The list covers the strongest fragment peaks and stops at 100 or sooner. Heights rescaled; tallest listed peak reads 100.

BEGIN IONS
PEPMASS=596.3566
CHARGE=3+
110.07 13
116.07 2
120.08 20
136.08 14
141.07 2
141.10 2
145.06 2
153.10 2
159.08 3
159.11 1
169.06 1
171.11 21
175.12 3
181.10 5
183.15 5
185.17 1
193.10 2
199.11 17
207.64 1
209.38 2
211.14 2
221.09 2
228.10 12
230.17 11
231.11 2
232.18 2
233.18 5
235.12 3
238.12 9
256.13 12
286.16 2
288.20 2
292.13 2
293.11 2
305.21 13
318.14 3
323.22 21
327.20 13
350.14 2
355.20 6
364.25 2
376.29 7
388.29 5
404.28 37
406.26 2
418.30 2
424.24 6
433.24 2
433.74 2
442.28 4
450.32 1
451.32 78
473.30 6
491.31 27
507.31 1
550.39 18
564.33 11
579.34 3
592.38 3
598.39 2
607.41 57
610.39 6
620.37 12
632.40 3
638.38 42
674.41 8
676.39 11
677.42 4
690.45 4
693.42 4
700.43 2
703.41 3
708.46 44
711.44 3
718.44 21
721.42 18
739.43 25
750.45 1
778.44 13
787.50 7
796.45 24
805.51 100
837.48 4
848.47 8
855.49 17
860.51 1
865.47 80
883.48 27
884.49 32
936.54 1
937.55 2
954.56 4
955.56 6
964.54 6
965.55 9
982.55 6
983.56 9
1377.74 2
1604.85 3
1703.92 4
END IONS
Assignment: [TMTpro]-VSFTGSVPTGVK[TMTpro] (near certain)
Molecular formula: C69[13C]14H137N15[15N]4O23; Monoisotopic mass: 1786.0486 Da; Error: -0.3 ppm; Explained intensity: 71%; Backbone bonds with an ion: 11 of 11; From protein: 4-trimethylaminobutyraldehyde dehydrogenase isoform X1 (ALDH9A1, A0A9F2WJ41); Position in protein: 276-287; Measured neutral mass: 1786.048 Da
Assignments: {"120.08": "imm F", "141.07": "int. TG-H2O", "145.06": "int. GS", "159.08": "int. TG", "171.11": "int. PT-CO", "181.10": "int. PT-H2O", "199.11": "int. PT", "238.12": "int. PTG-H2O", "256.13": "int. PTG", "305.21": "cleaved tag", "355.20": "int. VPTG", "376.29": "a1", "404.28": "b1", "451.32": "y1", "473.30": "b2-H2O", "491.31": "b2", "550.39": "y2", "607.41": "y3", "610.39": "a3", "620.37": "b3-H2O", "638.38": "b3", "690.45": "y4-H2O", "708.46": "y4", "711.44": "a4", "721.42": "b4-H2O", "739.43": "b4", "778.44": "b5-H2O", "787.50": "y5-H2O", "796.45": "b5", "805.51": "y5", "855.49": "a6", "865.47": "b6-H2O", "883.48": "b6", "954.56": "a7", "964.54": "b7-H2O", "982.55": "b7"}

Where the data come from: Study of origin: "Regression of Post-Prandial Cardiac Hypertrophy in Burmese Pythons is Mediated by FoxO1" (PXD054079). Species sampled: Python bivittatus. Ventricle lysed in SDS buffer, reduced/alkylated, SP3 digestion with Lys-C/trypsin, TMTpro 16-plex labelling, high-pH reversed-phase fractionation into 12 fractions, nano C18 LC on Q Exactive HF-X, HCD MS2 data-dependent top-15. Sample conditions: material: heart ventricle tissue; mixed: pooled feeding timepoints (TMT multiplex). The protease used was trypsin. What were the spectra measured on? Q Exactive HF-X. These are deconvoluted peaks, so an ion of higher charge, the precursor included, can appear at its 1+ m/z.